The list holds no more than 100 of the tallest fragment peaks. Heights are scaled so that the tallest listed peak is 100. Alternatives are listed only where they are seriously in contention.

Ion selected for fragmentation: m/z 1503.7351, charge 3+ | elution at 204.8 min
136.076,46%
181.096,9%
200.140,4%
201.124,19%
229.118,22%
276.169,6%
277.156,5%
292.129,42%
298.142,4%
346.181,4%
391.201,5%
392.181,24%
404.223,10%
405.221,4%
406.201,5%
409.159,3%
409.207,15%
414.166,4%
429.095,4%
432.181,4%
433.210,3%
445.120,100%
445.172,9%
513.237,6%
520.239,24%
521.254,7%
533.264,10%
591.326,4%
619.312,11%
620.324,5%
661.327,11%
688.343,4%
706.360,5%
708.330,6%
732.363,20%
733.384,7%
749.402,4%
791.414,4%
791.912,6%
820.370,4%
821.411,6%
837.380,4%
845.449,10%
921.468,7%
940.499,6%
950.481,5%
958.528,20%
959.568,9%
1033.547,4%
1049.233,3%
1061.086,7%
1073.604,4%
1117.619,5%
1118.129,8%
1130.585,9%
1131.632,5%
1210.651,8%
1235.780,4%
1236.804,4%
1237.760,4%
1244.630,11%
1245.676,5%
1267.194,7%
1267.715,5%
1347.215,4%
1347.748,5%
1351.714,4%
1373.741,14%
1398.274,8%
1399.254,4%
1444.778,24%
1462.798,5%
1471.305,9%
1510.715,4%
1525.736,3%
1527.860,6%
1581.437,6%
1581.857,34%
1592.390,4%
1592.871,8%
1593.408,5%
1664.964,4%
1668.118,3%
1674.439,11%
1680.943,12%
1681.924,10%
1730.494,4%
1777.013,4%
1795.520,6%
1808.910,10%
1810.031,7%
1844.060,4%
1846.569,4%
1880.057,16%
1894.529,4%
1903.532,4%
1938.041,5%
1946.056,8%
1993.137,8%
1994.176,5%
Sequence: DLYQVSNTELYEIFTC(+57.02)LGELGAIAQVHAENGDIIAQEQTR
Certainty: very strong
Alternative assignments: nothing close
Modified residues: carbamidomethylation on C16
Formula: C196H306N52O68S
Calculated mass: 4508.1806 Da
Precursor error: +0.6 ppm
Explained intensity: 39%
Cleavages seen: 24 of 39
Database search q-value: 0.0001
Order not shown by the fragments: D1-L2, E9-T15, G18-E19, L20-I23, Q25-V26, H27-E29, T39-R40
Assignments:
136.076 Y immonium
392.181 b3
520.239 b4
229.118 b2
732.363 y6
958.528 y8
201.124 a2
661.327 y5
1244.630 y11
619.312 b5
533.264 y4
404.223 y3
845.449 y7
1808.910 y16
1130.585 y10
1210.651 y23++
1118.129 y21++ 13C
921.468 b8
1267.194 y24++
791.912 y14++ 13C
940.499 y17++
276.169 y2
1267.715 y24++ 13C
406.201 int ELY
391.201 int YQV
1117.619 y21++
620.324 b5 13C
706.360 b6
432.181 int SNTE
405.221 int LYQ
791.414 y14++
1347.215 y25++
1073.604 y9
688.343 b6-H2O
820.370 b7
409.159 int FTC(+57.02)

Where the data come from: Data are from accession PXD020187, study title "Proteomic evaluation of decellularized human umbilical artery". The biological source of the sample is Homo sapiens. Protease for the digest: trypsin. MS/MS on LTQ, fragmentation by HCD.